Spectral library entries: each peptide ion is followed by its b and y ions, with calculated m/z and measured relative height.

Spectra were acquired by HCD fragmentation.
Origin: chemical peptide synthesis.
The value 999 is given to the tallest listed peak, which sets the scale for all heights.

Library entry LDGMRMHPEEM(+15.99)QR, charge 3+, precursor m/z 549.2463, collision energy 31
175.119(80) y1
229.118(76) b2
286.140(29) b3
303.178(36) y2
403.179(999) y6 2+
421.194(137) b7 2+
450.213(44) y3
469.720(13) b8 2+
534.242(79) b9 2+
573.281(34) b5
579.255(171) y4
598.763(38) b10 2+
672.281(29) b11 2+
680.800(24) y10 2+
704.322(89) b6
708.298(160) y5
709.310(342) y11 2+
766.824(438) y12 2+
805.351(235) y6
841.381(675) b7

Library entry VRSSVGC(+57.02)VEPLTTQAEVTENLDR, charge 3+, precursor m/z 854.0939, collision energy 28
175.119(132) y1
290.146(80) y2
423.219(51) b8 2+
487.740(118) b9 2+
517.273(138) y4
529.309(80) b5
536.266(172) b10 2+
592.808(63) b11 2+
643.332(122) b12 2+
646.315(221) y5
693.856(58) b13 2+
746.361(240) b7
747.363(672) y6
757.885(106) b14 2+
793.404(164) b15 2+
793.905(457) y14 2+
845.430(488) b8
846.432(635) y7
857.925(85) b16 2+
858.426(150) y15 2+
907.459(87) b17 2+
974.472(999) b9
975.474(962) y8
1046.511(675) y9
1174.570(302) y10
1184.609(247) b11
1275.618(215) y11
1285.657(123) b12
1376.665(195) y12
1386.705(66) b13
1586.802(106) y14

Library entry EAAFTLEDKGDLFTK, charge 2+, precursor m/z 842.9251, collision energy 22
147.113(284) y1
201.087(129) b2
248.160(691) y2
272.124(502) b3
395.229(248) y3
419.193(231) b4
508.313(827) y4
520.240(188) b5
589.272(72) b11 2+
633.324(224) b6
633.832(391) y11 2+
645.814(56) b12 2+
680.361(391) y6
707.367(973) y12 2+
742.885(999) y13 2+
762.367(188) b7
769.872(138) b14 2+
778.404(462) y14 2+
808.456(679) y7
877.394(430) b8
923.483(425) y8
1005.489(158) b9
1052.526(808) y9
1165.610(610) y10
1177.537(633) b11
1266.658(812) y11
1290.621(262) b12
1413.726(192) y12
1437.690(429) b13
1484.763(96) y13
1538.737(205) b14

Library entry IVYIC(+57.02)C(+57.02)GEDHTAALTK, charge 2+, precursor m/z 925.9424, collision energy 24
147.113(42) y1
213.160(182) b2
248.160(159) y2
361.245(90) y3
376.223(397) b3
432.282(87) y4
489.307(85) b4
503.319(25) y5
604.366(41) y6
681.792(132) y12 2+
738.334(281) y13 2+
741.425(121) y7
819.866(999) y14 2+
852.890(44) b15 2+
856.452(61) y8
869.400(125) y15 2+
1042.516(146) y10
1110.459(27) b9
1202.547(178) y11
1247.518(44) b10
1348.566(33) b11
1362.578(339) y12
1419.603(51) b12
1475.662(133) y13
1490.640(100) b13
1603.724(93) b14
1638.725(56) y14

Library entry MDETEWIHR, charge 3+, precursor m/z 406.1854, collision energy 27
156.593(46) y2 2+
175.119(539) y1
213.135(53) y3 2+
247.075(188) b2
306.174(124) y4 2+
312.178(999) y2
370.696(52) y5 2+
376.117(30) b3
421.219(355) y6 2+
425.262(711) y3
477.165(36) b4
485.741(136) y7 2+
543.254(530) y8 2+
611.341(839) y4
740.384(517) y5
841.432(519) y6

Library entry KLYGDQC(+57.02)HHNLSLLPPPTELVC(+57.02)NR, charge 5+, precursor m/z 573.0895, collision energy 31
175.119(96) y1
225.100(76) y3 2+
242.186(33) b2
274.634(122) y4 2+
289.162(97) y2
331.176(56) y5 2+
418.521(128) b10 3+
449.193(892) y3
456.216(170) b11 3+
485.226(241) b12 3+
494.748(43) y8 2+
522.921(240) b13 3+
543.274(210) y9 2+
548.261(827) y4
560.616(302) b14 3+
570.256(87) b9 2+
577.298(85) b5
591.800(213) y10 2+
592.966(64) b15 3+
625.317(42) b16 3+
627.278(235) b10 2+
661.345(492) y5
683.820(127) b11 2+
705.357(35) b6
727.336(464) b12 2+
762.381(42) y19 3+
783.878(999) b13 2+
790.388(280) y6
840.420(746) b14 2+
888.946(68) b15 2+
891.435(179) y7
988.488(157) y8
1085.541(34) y9
1679.832(36) b14

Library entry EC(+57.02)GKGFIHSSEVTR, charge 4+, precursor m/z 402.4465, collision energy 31
138.587(9) y2 2+
175.119(294) y1
188.121(21) y3 2+
276.167(999) y2
290.081(17) b2
375.235(383) y3
408.204(185) y7 2+
420.895(9) y11 3+
439.902(56) y12 3+
464.746(60) y8 2+
493.245(63) y13 3+
504.278(136) y4
538.280(28) y9 2+
552.251(29) b10 2+
566.791(146) y10 2+
591.310(167) y5
630.838(10) y11 2+
659.349(9) y12 2+
678.342(297) y6
815.401(74) y7

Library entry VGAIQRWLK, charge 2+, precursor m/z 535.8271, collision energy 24
147.113(716) y1
157.097(74) b2
228.134(281) b3
260.197(119) y2
341.218(87) b4
406.232(207) b7 2+
422.264(268) y6 2+
457.782(472) y7 2+
462.774(280) b8 2+
486.293(976) y8 2+
602.377(83) y4
730.436(537) y5
811.457(309) b7
843.520(108) y6
924.541(999) b8
971.578(227) y8

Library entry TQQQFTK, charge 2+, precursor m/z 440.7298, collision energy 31
147.113(999) y1
230.114(570) b2
248.160(183) y2
395.229(240) y3
523.287(173) y4
651.346(791) y5